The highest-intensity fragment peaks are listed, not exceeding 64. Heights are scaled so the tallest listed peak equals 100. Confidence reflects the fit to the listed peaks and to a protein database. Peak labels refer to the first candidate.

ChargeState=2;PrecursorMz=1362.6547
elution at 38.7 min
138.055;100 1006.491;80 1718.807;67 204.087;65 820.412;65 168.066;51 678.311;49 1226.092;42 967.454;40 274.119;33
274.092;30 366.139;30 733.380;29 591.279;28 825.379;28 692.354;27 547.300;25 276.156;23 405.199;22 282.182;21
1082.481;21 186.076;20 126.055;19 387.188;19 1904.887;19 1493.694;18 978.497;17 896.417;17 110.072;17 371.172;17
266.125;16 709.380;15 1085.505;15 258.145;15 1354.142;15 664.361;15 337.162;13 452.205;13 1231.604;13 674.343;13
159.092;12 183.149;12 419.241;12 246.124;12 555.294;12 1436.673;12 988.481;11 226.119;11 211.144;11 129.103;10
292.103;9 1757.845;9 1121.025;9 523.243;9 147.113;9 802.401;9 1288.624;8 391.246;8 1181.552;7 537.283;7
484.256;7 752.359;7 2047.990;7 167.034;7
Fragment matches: 147.11 y1; 276.16 y2; 405.20 y3; 591.28 y4; 678.31 y5; 825.38 y6; 896.42 y7; 967.45 y8; 1082.48 y9; 1181.55 y10; 1436.67 y13; 1493.69 y14; 1718.81 y16; 1904.89 y17; 1085.51 y19 2+; 1121.03 y20 2+; 1226.09 y22 2+; 274.12 b2; 371.17 b3; 484.26 b4; 555.29 b5; 692.35 b6; 820.41 b7; 1006.49 b8; 1231.60 b10; 1288.62 b11; 1757.85 b16; 129.10 y1-H2O; 258.15 y2-H2O; 387.19 y3-H2O; 537.28 b5-H2O; 674.34 b6-H2O; 802.40 b7-H2O; 988.48 b8-H2O; 246.12 a2; 664.36 a6; 978.50 a8; 1354.14 parent-NH3 2+; 183.15 int(PI-CO); 211.14 int(PI); 226.12 int(PQ); 266.13 int(HQ); 282.18 int(PIA); 337.16 int(AHQ); 419.24 int(PIAH); 452.21 int(HQW); 523.24 int(AHQW); 547.30 int(PIAHQ); 733.38 int(PIAHQW); 110.07 imm. H; 159.09 imm. W
Matches: {"SWPIAHQWPQGPSAVDAAFSWEEK": "99%"}
Calculated mass: 2723.2769 Da
Matched intensity: 74%
Bonds covered: 19 of 23
Protein match: Hemopexin (HPX, P02790)
Residues: 294-317
Neutral mass: 2723.295 Da

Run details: Biological source: Homo sapiens. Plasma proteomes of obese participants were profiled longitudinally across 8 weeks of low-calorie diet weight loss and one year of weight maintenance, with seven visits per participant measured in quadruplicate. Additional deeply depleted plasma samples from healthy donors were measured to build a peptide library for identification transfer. Conditions of this sample: material: blood plasma. Note that fragmentation was by HCD.